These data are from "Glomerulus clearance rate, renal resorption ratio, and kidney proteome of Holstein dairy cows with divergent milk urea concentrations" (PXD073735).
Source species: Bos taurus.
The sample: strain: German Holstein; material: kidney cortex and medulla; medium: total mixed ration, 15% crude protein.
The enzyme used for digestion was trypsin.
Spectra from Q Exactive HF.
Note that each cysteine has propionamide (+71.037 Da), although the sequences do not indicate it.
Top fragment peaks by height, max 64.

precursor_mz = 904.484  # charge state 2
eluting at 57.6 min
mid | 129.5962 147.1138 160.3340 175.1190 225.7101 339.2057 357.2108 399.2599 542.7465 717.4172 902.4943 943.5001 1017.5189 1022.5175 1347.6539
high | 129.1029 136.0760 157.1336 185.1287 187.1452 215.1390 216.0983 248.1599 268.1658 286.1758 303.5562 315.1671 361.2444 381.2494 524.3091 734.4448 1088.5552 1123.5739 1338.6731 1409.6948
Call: AITIASQTNCPLYITK
How sure: 99%
Chemical formula: C80H134N20O25S; Calculated monoisotopic mass: 1806.9550 Da; Intensity explained: 65%; Cleavages seen: 10 of 15; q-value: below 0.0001; From protein: DPYSL3 protein (DPYSL3, A7MBI5)
Ion assignments: y1-H2O (129.1029), Y immonium (136.0760), y1 (147.1138), a2 (157.1336), b2 (185.1287), int IT-CO (187.1452), int IT (215.1390), y2 (248.1599), b3-H2O (268.1658), b3 (286.1758), y3 (361.2444), b4-H2O (381.2494), b4 (399.2599), y4 (524.3091), y6-NH3 (717.4172), y6 (734.4448), y9 (1123.5739), y11 (1338.6731), y12 (1409.6948)
Probable co-eluting peptide: SQVFSTAADGQTQVEIK (2+), giving b2 (216.0983), b3 (315.1671), y8 (902.4943), y9 (1017.5189), y10 (1088.5552)